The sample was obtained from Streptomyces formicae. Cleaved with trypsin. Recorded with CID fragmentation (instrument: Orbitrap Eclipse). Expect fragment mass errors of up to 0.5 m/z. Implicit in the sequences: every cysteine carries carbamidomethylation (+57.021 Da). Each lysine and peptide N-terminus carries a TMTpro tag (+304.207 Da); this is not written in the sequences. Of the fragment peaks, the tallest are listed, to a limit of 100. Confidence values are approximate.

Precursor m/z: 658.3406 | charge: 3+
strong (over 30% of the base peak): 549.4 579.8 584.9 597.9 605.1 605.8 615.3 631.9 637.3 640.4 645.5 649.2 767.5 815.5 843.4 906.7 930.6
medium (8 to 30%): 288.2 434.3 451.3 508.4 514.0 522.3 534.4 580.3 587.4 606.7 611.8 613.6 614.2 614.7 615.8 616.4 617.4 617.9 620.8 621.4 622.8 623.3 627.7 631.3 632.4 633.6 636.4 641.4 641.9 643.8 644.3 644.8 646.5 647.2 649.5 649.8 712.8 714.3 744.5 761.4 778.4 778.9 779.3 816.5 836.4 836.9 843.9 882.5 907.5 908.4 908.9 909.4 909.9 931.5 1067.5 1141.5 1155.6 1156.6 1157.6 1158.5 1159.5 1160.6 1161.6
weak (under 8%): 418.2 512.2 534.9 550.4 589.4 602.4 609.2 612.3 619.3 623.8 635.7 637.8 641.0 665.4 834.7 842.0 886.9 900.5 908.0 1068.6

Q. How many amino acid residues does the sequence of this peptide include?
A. 13 residues.

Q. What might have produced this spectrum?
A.
- YFYQHDAVVEELR | 0.99

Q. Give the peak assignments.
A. b(4) 906.7, b(7) 2+ or b(2) 615.3, b(6) 2+ 579.8, y(8) 930.6, y(7) 815.5, y(5) 645.5, b(11) 2+ 843.4, y(9) 2+ 534.4, y(6) 744.5, b(4) isotope 907.5, b(6) 1158.5, y(2) 288.2, y(9) 1067.5, b(9) 2+ 714.3, y(8) isotope 931.5, b(10) 2+ 778.9, a(2) 587.4, y(7) isotope 816.5, y(9) isotope 1068.6, y(10)-H2O 2+ 589.4

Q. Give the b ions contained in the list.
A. b4, b6, b9, b10 and b11.

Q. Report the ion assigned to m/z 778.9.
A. The ion at m/z 778.9 is b(10) 2+, corresponding to the first 10 residues (YFYQHDAVVE), charge 2+.